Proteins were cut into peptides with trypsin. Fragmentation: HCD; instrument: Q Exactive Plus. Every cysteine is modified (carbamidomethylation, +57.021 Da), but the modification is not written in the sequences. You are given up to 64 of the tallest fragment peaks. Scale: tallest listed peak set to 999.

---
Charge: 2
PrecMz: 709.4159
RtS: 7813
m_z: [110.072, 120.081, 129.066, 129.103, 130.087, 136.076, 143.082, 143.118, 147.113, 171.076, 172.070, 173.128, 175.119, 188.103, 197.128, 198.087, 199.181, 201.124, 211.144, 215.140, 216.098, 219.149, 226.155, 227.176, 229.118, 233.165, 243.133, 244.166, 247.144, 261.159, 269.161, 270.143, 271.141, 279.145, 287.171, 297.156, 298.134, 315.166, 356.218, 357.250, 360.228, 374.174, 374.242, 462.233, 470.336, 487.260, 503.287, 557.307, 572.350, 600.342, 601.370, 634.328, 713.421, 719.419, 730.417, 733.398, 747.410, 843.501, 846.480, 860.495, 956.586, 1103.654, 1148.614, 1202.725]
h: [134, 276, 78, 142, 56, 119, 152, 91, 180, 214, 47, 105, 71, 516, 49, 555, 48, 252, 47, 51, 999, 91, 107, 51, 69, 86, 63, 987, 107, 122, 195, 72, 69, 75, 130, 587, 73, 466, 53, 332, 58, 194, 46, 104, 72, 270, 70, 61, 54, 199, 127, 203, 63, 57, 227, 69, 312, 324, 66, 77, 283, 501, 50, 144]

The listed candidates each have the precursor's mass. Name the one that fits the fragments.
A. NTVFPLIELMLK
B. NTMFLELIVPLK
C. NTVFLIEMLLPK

It is C, NTVFLIEMLLPK. Totals of matched b and y ions: 7 for A, 4 for B and 13 for C.

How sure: 99%
Interpreted peaks: 147.11 (y1); 244.17 (y2); 357.25 (y3); 470.34 (y4); 601.37 (y5); 730.42 (y6); 843.50 (y7); 956.59 (y8); 1103.65 (y9); 1202.73 (y10); 216.10 (b2); 315.17 (b3); 462.23 (b4); 129.10 (y1-H2O); 130.09 (y1-NH3); 226.16 (y2-H2O); 198.09 (b2-H2O); 297.16 (b3-H2O); 557.31 (b5-H2O); 188.10 (a2); 287.17 (a3); 173.13 (int(TV-CO)); 199.18 (int(LI-CO)); 201.12 (int(TV)); 211.14 (int(LP)); 215.14 (int(IE-CO)); 219.15 (int(VF-CO)); 227.18 (int(LI)); 233.17 (int(FL-CO)); 243.13 (int(IE)); 247.14 (int(VF)); 261.16 (int(FL)); 356.22 (int(LIE)); 360.23 (int(VFL)); 374.17 (int(IEM)); 374.24 (int(FLI)); 487.26 (int(LIEM)); 503.29 (int(FLIE)); 120.08 (immonium F)